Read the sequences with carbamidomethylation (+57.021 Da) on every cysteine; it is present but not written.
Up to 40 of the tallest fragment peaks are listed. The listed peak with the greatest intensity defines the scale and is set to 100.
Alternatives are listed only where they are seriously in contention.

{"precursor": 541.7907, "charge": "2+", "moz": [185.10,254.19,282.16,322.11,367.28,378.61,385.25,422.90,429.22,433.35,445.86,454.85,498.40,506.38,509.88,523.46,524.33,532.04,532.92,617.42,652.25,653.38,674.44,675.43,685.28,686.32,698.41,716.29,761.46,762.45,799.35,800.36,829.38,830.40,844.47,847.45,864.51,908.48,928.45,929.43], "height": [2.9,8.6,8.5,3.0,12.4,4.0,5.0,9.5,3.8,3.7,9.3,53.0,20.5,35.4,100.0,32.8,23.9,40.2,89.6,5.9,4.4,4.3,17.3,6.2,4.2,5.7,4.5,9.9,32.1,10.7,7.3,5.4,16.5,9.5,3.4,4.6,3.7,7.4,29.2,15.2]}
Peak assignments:
254.19,y2
367.28,y3
617.42,y5
674.44,y6
761.46,y7
908.48,y8
322.11,b3
716.29,b7
829.38,b8
928.45,b9
Sequences that fit:
- SSM[+15.9949]SGLHLVK[+8.0142] [firm, 99%]
Mods: oxidation on M3 and a heavy SILAC label on K10
Elemental formula: C39[13C]6H79N11[15N]2O15S
Error: -1.2 ppm
Explained intensity: 21%
Backbone bonds with an ion: 7 of 9
Source protein: Acetyl-CoA carboxylase 1 (ACACA, Q13085)
Position in protein: 77-86
Protein's organism: Homo sapiens
Measured neutral mass: 1081.567 Da
Order not fixed by the main ion series: L6-H7

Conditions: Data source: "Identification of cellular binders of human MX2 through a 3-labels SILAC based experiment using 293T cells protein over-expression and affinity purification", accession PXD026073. Biological source: Homo sapiens. The sample: strain: 293T; material: cell lysate; extract: streptavidin affinity purification. The digestion used trypsin. Measured on LTQ Orbitrap Velos. Charge deconvolution was applied to those fragments whose charge was readable.